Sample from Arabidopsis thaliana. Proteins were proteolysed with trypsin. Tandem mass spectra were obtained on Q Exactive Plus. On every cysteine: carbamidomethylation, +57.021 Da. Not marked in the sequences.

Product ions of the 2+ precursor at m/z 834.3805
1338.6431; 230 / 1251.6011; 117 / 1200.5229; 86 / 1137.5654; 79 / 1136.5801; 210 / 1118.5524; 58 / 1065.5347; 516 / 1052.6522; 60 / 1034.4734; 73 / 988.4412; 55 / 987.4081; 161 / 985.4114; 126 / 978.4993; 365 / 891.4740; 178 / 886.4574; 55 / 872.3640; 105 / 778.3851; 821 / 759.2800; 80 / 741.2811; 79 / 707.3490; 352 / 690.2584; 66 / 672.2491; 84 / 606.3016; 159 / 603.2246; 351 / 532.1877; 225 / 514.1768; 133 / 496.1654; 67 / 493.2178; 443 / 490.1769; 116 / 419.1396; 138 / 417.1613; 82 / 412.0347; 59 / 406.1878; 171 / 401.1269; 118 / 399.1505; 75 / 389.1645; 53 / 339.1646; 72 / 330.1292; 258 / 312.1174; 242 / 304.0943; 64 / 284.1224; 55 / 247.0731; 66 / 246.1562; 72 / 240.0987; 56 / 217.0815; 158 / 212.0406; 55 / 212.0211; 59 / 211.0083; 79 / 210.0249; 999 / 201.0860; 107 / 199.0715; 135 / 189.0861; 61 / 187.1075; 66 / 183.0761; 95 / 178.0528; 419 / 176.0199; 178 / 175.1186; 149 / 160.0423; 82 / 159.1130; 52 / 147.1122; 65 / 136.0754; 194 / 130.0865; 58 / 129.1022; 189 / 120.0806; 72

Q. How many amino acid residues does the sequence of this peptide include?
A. It contains 16 residues.

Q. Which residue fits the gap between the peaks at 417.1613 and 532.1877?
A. The gap is 115.0264, which matches aspartate (D), residue mass 115.0269.

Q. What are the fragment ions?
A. 175.1186 y(1) +R | 246.1562 y(2) +A | 406.1878 y(3) +C | 493.2178 y(4) +S | 606.3016 y(5) +L | 707.3490 y(6) +T | 778.3851 y(7) +A | 891.4740 y(8) +I | 978.4993 y(9) +S | 1065.5347 y(10) +S | 1136.5801 y(11) +A | 1251.6011 y(12) +D | 1338.6431 y(13) +S | 201.0860 b(2) +(+42.01)-AS | 330.1292 b(3) +E | 417.1613 b(4) +S | 532.1877 b(5) +D | 603.2246 b(6) +A | 690.2584 b(7) +S | 389.1645 y(3)-NH3 | 1118.5524 y(11)-H2O | 183.0761 b(2)-H2O | 312.1174 b(3)-H2O | 399.1505 b(4)-H2O | 514.1768 b(5)-H2O | 672.2491 b(7)-H2O | 759.2800 b(8)-H2O | 872.3640 b(9)-H2O | 189.0861 internal-SE-CO | 199.0715 internal-SE-H2O | 217.0815 internal-SE | 419.1396 internal-SESD

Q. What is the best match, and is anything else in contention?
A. (+42.01)-ASESDASSIATLSCAR, probability 99%

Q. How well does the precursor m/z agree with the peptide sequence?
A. The error is -0.2 ppm, given a calculated m/z of 834.3807.

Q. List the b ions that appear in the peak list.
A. b2, b3, b4, b5, b6 and b7.